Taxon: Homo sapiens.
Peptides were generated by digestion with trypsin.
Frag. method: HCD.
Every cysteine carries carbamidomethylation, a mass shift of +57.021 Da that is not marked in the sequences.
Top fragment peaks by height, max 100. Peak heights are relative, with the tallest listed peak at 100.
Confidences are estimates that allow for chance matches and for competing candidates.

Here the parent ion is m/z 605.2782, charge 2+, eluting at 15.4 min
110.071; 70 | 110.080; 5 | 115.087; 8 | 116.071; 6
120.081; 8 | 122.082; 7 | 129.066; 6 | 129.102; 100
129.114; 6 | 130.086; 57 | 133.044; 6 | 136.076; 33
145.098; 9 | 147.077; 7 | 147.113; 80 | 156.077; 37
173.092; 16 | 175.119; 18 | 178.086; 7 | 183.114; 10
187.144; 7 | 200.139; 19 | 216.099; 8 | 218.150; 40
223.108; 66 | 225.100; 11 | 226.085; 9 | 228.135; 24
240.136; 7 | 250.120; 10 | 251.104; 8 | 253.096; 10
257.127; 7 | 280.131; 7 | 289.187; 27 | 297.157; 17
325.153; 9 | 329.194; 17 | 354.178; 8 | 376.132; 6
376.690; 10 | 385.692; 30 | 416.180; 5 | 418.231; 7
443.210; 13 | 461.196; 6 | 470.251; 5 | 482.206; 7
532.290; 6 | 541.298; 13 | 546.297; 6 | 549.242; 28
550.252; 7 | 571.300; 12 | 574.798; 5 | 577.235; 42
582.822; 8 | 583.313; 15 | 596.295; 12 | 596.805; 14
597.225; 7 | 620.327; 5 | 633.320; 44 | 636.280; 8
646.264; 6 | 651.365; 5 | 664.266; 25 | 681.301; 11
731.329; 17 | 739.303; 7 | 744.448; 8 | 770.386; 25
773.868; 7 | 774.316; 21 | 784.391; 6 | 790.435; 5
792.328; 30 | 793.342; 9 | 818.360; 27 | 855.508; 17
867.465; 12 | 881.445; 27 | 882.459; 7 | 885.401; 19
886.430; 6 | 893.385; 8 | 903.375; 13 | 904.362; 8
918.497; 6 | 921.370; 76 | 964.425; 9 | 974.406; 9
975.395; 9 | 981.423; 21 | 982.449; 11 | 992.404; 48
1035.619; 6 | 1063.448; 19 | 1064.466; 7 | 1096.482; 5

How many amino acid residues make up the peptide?
11 residues long.

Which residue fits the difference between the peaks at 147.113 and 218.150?
Measured gap 71.037 versus residue mass 71.037: a match to alanine (A).

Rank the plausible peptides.
[Gln->pyro-Glu]-QNVDHSQEAAK (prob. 99%)

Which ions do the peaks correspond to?
110.071 = imm H; 129.102 = y1-H2O; 130.086 = y1-NH3; 147.113 = y1; 200.139 = y2-H2O; 216.099 = int. SQ; 218.150 = y2; 225.100 = int. HS; 226.085 = b2; 253.096 = int. DH; 289.187 = y3; 297.157 = a3; 325.153 = b3; 376.690 = y7-H2O++; 385.692 = y7++; 416.180 = int. SQEA; 418.231 = y4; 443.210 = y8++; 461.196 = b8++; 546.297 = y5; 549.242 = a5; 577.235 = b5; 633.320 = y6; 646.264 = b6-H2O; 664.266 = b6; 770.386 = y7; 774.316 = b7-H2O; 792.328 = b7; 885.401 = y8; 903.375 = b8-H2O; 921.370 = b8; 974.406 = b9-H2O; 975.395 = b9-NH3; 992.404 = b9; 1063.448 = b10

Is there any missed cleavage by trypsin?
Zero.